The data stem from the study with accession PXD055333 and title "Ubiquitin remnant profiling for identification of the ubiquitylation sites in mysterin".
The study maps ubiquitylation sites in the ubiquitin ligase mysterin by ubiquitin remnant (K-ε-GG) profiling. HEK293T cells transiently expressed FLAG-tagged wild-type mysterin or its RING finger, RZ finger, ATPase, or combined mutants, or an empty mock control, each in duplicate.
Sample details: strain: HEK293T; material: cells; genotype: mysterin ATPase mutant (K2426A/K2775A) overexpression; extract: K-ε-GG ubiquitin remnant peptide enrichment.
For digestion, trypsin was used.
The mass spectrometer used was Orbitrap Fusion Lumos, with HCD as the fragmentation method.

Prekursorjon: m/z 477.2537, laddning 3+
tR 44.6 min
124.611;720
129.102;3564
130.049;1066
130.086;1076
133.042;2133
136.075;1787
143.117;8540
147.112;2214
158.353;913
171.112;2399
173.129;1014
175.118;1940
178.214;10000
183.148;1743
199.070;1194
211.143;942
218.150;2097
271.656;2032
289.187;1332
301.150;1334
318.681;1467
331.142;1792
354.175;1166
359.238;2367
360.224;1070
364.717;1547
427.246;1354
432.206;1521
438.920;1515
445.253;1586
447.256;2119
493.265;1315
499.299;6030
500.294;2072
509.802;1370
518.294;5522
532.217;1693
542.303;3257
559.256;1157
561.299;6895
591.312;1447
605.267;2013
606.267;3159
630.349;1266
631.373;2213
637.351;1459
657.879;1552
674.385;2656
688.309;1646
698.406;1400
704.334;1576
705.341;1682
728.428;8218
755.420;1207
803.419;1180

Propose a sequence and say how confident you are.
GLC[Carbamidomethyl]EK[GG]PLASAAAK (prob. 99%)

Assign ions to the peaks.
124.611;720 [unknown]
129.102;3564 [y1-18]
130.049;1066 [unknown]
130.086;1076 [y1-17]
133.042;2133 [C(cam) immonium]
136.075;1787 [unknown]
143.117;8540 [a2]
147.112;2214 [y1]
158.353;913 [unknown]
171.112;2399 [b2]
173.129;1014 [unknown]
175.118;1940 [unknown]
178.214;10000 [unknown]
183.148;1743 [unknown]
199.070;1194 [unknown]
211.143;942 [unknown]
218.150;2097 [y2]
271.656;2032 [unknown]
289.187;1332 [y3]
301.150;1334 [int. ASAA]
318.681;1467 [unknown]
331.142;1792 [b3]
354.175;1166 [unknown]
359.238;2367 [unknown]
360.224;1070 [y4]
364.717;1547 [y8^2]
427.246;1354 [unknown]
432.206;1521 [unknown]
438.920;1515 [unknown]
445.253;1586 [unknown]
447.256;2119 [y5]
493.265;1315 [unknown]
499.299;6030 [unknown]
500.294;2072 [unknown]
509.802;1370 [unknown]
518.294;5522 [y6]
532.217;1693 [int. C[Carbamidomethyl]EK[GG]]
542.303;3257 [unknown]
559.256;1157 [unknown]
561.299;6895 [unknown]
591.312;1447 [unknown]
605.267;2013 [unknown]
606.267;3159 [unknown]
630.349;1266 [unknown]
631.373;2213 [y7]
637.351;1459 [unknown]
657.879;1552 [unknown]
674.385;2656 [unknown]
688.309;1646 [unknown]
698.406;1400 [unknown]
704.334;1576 [unknown]
705.341;1682 [unknown]
728.428;8218 [y8]
755.420;1207 [unknown]
803.419;1180 [unknown]

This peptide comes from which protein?
Transportin-3 (TNPO3, Q9Y5L0), residues 509 to 521.

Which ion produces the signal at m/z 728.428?
You are looking at y8 at m/z 728.428, which corresponds to the last 8 residues (PLASAAAK), charge 1+.

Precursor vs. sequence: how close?
The calculated value is m/z 477.2538, and the resulting error is -0.2 ppm.